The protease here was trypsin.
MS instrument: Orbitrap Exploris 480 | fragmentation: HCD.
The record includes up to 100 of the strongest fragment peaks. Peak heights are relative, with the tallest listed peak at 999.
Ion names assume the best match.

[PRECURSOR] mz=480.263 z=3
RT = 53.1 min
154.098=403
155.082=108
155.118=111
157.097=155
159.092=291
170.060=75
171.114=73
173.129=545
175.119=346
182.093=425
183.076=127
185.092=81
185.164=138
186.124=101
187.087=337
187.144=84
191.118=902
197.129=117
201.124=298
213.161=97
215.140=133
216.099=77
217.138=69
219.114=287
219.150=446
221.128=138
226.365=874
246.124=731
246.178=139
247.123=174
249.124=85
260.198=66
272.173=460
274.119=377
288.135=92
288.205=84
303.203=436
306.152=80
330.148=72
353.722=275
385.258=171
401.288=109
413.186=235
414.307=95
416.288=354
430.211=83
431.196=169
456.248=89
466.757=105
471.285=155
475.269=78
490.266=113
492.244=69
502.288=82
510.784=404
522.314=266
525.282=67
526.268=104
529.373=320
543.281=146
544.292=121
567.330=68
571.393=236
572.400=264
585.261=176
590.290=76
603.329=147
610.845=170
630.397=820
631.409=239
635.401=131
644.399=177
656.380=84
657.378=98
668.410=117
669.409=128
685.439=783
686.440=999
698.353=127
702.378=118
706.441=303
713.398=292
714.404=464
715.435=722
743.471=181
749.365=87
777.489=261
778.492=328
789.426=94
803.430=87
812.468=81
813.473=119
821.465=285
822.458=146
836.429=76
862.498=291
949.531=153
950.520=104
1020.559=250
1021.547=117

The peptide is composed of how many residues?
Peptide length = 13 residues.

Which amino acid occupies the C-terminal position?
The residue is arginine (R).

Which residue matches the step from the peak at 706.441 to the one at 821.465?
The step is 115.024; aspartate (D) has residue mass 115.027 and matches it.

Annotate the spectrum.
175.12  y1
272.17  y2
385.26  y3
522.31  y4
635.40  y5
706.44  y6
353.72  y6^2
821.47  y7
949.53  y8
475.27  y8^2
1020.56  y9
510.78  y9^2
567.33  y10^2
610.85  y11^2
219.11  b2
490.27  b5
466.76  y8-17^2
288.14  b3-18
191.12  a2

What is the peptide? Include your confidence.
AFSIAQDALHIPR
Match probability: 0.99

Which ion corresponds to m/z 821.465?
At m/z 821.465: y7, corresponding to the last 7 residues (DALHIPR), charge 1+.